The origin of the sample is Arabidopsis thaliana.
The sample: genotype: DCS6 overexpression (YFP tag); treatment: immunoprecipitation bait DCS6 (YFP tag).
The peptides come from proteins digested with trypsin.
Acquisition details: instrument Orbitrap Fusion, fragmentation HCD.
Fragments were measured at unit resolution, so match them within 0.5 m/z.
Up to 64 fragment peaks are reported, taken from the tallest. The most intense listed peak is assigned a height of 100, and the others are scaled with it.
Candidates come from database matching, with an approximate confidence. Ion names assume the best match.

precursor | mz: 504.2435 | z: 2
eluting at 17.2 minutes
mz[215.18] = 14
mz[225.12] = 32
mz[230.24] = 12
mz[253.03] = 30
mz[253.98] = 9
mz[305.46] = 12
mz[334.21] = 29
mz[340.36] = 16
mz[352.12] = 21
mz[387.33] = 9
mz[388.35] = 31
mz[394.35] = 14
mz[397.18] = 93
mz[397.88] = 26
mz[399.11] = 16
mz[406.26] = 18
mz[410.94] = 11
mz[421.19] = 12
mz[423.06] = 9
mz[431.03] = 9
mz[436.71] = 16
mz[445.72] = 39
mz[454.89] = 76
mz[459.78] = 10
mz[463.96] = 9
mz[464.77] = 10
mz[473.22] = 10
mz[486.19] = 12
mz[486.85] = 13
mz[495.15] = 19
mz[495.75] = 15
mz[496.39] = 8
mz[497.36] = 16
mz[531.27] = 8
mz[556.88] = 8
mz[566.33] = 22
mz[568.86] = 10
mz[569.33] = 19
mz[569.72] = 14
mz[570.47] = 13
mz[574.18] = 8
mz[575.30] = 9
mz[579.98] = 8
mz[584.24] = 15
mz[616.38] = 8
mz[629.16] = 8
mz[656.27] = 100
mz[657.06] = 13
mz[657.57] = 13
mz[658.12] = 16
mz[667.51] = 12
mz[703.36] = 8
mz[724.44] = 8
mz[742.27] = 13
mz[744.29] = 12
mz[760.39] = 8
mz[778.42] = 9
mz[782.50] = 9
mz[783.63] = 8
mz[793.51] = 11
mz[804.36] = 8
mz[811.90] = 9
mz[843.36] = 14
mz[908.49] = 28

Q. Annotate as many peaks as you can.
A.
406.26  y4
569.33  y5
656.27  y6
793.51  y7
397.18  y7++
908.49  y8
454.89  y8++
215.18  b2
352.12  b3
703.36  b6
760.39  b7
334.21  b3-H2O
421.19  b4-H2O
584.24  b5-H2O
742.27  b7-H2O
843.36  b8-H2O
495.15  precursor-H2O++

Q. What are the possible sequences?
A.
1) VDHSYTGTK [0.99]